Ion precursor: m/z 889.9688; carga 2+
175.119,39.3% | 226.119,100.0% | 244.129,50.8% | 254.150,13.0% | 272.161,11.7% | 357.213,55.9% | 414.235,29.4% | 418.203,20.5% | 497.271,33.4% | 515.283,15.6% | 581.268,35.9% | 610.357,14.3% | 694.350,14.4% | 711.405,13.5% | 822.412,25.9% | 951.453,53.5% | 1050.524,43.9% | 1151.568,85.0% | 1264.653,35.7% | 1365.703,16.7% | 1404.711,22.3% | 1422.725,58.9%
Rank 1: (+43.01)-SILGTLTVEQIYQDR (high)
PTMs: carbamylation on the N-terminus; Elemental formula: C77H127N21O27; Calculated mass: 1777.9210 Da; Precursor mass error: +1.1 ppm; Bond coverage: 12 of 14; Protein: Flotillin-2 (FLOT2, Q14254); Protein's organism: Homo sapiens; Order taken from the database: S1-I2, Q13-D14
Identified fragments: y1 175.119 | y3 418.203 | y4 581.268 | y5 694.350 | y6 822.412 | y7 951.453 | y8 1050.524 | y9 1151.568 | y10 1264.653 | y11 1365.703 | y12 1422.725 | b2 244.129 | b3 357.213 | b4 414.235 | b5 515.283 | y12-18 1404.711 | b2-18 226.119 | b5-18 497.271 | b6-18 610.357 | b7-18 711.405 | int LGT-18 254.150 | int LGT 272.161

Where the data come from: Species sampled: Homo sapiens. Sample conditions: clinical group: histologically normal; time: adult; material: CD4+ T cells; extract: basic reversed-phase peptide fractionation; method: basic reversed-phase fractionation, LTQ Orbitrap Elite; fraction: 16. The digestion used trypsin. Ion dissociation was performed by HCD.